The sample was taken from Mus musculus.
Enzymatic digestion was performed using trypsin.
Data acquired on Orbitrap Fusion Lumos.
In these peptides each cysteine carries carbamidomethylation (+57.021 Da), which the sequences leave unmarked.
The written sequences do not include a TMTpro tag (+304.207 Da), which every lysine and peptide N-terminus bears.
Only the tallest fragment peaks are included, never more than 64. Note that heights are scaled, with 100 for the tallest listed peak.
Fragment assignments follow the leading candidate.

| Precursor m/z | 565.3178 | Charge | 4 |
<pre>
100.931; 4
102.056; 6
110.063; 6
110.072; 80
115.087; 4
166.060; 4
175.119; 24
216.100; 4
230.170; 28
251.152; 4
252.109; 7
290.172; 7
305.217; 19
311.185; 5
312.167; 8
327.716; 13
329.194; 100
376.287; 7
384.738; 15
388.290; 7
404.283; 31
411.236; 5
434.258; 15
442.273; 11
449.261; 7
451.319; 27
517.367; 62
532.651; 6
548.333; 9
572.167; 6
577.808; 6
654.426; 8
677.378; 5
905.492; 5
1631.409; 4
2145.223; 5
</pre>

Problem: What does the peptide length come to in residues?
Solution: It contains 14 residues.

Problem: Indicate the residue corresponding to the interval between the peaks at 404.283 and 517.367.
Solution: Observed difference: 113.084. Matching residue: leucine or isoleucine (L/I). Residue mass: 113.084.

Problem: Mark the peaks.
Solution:
102.056,immonium E
110.072,immonium H
175.119,y1
251.152,internal LH
252.109,internal HN
305.217,tag ion
311.185,y3-H2O
312.167,y3-NH3
327.716,b3^2
329.194,y3
376.287,a1
384.738,b4^2
404.283,b1
449.261,b5^2
517.367,b2
548.333,internal KD
577.808,b7^2
654.426,b3
677.378,internal EKD

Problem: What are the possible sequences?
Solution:
- VLHNEQEVEKDPGR - 99%

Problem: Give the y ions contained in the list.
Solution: y1 and y3.

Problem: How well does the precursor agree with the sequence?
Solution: Theoretical m/z 565.3151; mass error +4.8 ppm.

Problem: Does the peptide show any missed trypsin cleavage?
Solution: missed=1; after K10.

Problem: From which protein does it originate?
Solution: DNA ligase 3 (Lig3, P97386), residues 459 to 472.